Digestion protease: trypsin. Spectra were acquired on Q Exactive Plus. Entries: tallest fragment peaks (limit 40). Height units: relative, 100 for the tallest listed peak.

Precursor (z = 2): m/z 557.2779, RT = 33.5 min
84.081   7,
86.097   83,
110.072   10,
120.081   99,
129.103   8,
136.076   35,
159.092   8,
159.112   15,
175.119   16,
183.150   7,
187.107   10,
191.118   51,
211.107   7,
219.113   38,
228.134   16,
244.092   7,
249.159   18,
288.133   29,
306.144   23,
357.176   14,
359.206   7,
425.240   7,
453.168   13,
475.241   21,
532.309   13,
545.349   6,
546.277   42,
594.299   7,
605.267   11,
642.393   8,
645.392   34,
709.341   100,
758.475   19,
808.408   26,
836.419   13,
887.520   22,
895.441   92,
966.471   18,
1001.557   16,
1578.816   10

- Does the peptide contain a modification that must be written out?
  No modifications to list.

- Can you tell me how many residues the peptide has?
  Its length is 9 residues.

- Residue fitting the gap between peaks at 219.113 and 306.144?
  It works out to 87.031, which fits serine (S) (residue mass 87.032).

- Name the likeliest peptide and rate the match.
  FASVYAWNR [0.99]

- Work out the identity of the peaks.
  imm F	120.081
imm Y	136.076
imm W	159.092
internal-SV-CO	159.112
y1	175.119
internal-SV	187.107
a2	191.118
b2	219.113
b3-H2O	288.133
b3	306.144
y3	475.241
y4	546.277
y5	709.341
y6	808.408
y7	895.441
y8	966.471

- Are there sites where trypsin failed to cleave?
  Missed cleavages: none.